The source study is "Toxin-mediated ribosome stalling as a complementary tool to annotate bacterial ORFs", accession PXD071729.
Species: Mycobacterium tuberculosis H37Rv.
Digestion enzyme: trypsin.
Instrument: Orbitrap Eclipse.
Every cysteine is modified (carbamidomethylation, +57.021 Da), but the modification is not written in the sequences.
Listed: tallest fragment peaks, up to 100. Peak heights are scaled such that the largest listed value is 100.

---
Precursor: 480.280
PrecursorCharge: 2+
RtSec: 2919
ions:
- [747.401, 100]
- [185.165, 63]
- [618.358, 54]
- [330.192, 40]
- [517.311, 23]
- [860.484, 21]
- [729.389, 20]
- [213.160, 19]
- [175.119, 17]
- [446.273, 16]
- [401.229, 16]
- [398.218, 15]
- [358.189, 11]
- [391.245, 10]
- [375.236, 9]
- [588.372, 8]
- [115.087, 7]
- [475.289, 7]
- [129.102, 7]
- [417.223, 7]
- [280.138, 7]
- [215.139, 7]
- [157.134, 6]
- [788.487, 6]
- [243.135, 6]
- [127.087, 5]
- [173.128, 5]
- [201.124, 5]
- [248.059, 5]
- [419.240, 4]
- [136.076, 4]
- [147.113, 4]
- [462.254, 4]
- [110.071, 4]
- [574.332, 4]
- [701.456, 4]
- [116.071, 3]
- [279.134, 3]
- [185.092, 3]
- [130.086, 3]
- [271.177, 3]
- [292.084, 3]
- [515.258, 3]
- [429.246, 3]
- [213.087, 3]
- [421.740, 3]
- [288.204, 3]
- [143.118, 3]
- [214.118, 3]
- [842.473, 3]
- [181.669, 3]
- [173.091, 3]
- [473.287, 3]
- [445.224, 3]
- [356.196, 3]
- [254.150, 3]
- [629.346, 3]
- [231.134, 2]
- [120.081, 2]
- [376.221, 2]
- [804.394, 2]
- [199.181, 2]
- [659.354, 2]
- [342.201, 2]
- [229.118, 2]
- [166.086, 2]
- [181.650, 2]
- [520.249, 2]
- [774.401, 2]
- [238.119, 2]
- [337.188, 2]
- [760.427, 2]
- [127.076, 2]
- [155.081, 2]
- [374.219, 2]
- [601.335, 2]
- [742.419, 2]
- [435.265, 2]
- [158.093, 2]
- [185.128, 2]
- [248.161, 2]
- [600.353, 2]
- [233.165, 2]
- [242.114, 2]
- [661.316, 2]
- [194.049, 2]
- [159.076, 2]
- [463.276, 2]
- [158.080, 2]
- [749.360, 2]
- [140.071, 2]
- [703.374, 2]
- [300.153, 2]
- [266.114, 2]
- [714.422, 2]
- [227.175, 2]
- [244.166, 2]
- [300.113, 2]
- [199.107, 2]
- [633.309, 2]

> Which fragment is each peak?
mz,ion
175.119,y(1) +R
288.204,y(2) +L
375.236,y(3) +S
446.273,y(4) +A
517.311,y(5) +A
618.358,y(6) +T
747.401,y(7) +E
860.484,y(8) +L
213.160,b(2) +VL
342.201,b(3) +E
158.093,y(1)-NH3
271.177,y(2)-NH3
429.246,y(4)-NH3
600.353,y(6)-H2O
601.335,y(6)-NH3
729.389,y(7)-H2O
842.473,y(8)-H2O
421.740,y(8)-H2O++
185.165,a(2)
155.081,internal TA-H2O
159.076,internal AS
173.091,internal TA
173.128,internal SL-CO
201.124,internal SL
215.139,internal LE-CO
243.135,internal LE

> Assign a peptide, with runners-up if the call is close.
- VLETAASLR - 99%

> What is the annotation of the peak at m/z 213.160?
The peak at m/z 213.160 belongs to b(2), i.e. the first 2 residues (VL), charge 1+.

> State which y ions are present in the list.
y1, y2, y3, y4, y5, y6, y7 and y8.

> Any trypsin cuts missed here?
Zero.

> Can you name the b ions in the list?
b2 and b3.